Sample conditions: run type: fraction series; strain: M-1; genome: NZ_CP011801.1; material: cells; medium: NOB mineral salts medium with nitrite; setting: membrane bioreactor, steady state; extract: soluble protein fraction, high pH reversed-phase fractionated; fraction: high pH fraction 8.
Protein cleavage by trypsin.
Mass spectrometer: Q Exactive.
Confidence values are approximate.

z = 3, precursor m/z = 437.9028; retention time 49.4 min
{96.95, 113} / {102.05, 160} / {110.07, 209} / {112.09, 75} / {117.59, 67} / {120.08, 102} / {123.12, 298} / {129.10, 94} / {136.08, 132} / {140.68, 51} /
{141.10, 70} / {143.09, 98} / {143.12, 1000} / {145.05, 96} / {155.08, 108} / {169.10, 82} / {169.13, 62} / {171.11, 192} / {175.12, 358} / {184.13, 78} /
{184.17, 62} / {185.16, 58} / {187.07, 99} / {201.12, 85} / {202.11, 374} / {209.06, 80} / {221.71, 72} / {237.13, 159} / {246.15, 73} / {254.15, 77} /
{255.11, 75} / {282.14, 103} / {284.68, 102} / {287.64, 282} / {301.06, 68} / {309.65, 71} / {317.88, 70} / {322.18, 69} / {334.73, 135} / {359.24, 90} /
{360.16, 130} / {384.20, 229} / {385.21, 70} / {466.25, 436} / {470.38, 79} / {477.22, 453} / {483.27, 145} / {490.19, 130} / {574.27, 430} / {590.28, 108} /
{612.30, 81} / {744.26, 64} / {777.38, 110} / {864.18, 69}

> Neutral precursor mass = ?
First m/z − 1.00728, then × 3: 1310.687 Da.

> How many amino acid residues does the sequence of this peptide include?
It has 12 residues.

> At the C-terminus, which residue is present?
Arginine (R).

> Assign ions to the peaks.
y1 = 175.12 | y4 = 477.22 | y5 = 574.27 | y5(2+) = 287.64 | b2 = 237.13 | b3 = 384.20 | b4 = 483.27 | imm. H = 110.07 | imm. R-NH3 = 112.09 | imm. F = 120.08

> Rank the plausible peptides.
VHFVLAAPGMNR - firm

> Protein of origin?
Lipoprotein (NITMOv2_1527, A0A0K2GBJ4), residues 123 to 134.

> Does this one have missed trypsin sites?
No missed cleavages.

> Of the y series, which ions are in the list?
y1, y4 and y5.